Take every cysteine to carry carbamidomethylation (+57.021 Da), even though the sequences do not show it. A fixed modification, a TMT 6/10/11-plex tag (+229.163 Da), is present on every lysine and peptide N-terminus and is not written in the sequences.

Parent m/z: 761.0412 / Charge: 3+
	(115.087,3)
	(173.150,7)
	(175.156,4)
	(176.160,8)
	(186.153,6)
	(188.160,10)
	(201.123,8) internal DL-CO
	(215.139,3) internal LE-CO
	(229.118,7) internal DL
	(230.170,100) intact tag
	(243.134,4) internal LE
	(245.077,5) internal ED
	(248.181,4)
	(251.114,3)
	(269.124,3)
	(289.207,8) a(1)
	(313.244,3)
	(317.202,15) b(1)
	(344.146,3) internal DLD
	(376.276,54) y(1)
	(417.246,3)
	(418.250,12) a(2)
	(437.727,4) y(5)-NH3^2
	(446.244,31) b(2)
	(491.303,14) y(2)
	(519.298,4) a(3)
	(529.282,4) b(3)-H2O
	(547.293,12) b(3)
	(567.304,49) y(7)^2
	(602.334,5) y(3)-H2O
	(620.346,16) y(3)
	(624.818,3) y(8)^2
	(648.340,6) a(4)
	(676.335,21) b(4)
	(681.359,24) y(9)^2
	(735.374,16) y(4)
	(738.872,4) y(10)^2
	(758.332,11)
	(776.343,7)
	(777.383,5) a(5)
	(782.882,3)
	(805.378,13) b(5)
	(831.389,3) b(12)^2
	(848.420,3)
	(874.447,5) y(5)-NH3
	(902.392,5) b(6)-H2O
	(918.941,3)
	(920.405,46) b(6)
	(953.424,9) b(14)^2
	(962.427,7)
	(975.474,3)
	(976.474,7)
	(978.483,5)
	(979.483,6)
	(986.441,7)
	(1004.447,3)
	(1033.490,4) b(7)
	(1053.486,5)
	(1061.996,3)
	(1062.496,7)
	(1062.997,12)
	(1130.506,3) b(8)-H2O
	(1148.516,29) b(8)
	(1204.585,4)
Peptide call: SETEEDLDLERDEDK, probability 0.99
Mods: only the fixed ones; Precursor mass error: +0.3 ppm; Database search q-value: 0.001; Protein's organism: Plasmodium falciparum; Order taken from the database: L9-R11

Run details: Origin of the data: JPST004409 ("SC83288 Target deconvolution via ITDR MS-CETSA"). The sample originates from Plasmodium falciparum. Sample details: run type: fraction series; material: live cells; treatment: SC83288 dose series and vehicle (DMSO); thermal challenge temperature: 37 °C; TMT channels: 10-point SC83288 concentration range and DMSO; fraction: 8. The proteins underwent trypsin digestion. Tandem mass spectra were obtained on Q Exactive by means of HCD fragmentation.